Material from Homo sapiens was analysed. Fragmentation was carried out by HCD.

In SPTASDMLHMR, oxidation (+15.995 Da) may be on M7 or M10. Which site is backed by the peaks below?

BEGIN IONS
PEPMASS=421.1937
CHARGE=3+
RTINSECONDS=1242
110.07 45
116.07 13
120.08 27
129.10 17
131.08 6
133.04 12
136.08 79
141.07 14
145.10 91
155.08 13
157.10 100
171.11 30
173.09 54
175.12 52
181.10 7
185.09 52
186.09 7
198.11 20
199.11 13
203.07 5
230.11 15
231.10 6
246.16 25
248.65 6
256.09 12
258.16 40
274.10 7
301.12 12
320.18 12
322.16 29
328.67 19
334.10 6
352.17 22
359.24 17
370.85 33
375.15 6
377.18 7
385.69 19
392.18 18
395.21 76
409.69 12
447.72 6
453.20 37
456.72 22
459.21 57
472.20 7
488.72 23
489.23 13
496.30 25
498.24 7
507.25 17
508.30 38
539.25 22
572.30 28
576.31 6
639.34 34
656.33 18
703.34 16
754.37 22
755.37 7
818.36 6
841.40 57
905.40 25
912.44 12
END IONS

The ions y2+ at 322.16, y3+ at 459.21 and y4+ at 572.30 fit M10 and not M7. The modification resides on M10; written in full, SPTASDMLHM(ox)R.

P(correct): 99%
Peak annotations:
a2+	157.10
y3-CH4SO+	395.21
y7-CH4SO+	841.40
y3+	459.21
b2+	185.09
y1+	175.12
imm(H)	110.07
y2-CH4SO+	258.16
y4-CH4SO+	508.30
y7++	453.20
y5-CH4SO+	639.34
y2+	322.16
y4+	572.30
y7+	905.40
y8++	488.72
y8-CH4SO++	456.72
y5++	352.17
y9++	539.25
y3-CH4SO++	198.11
y10+++	392.18
y9-CH4SO++	507.25
y5+	703.34
y3++	230.11
int(ASD-H2O)	256.09
y6++	409.69
y5-CH4SO++	320.18
y8-CH4SO+	912.44
int(ASD)	274.10
int(PTASD)	472.20
int(TASD)	375.15
y6+	818.36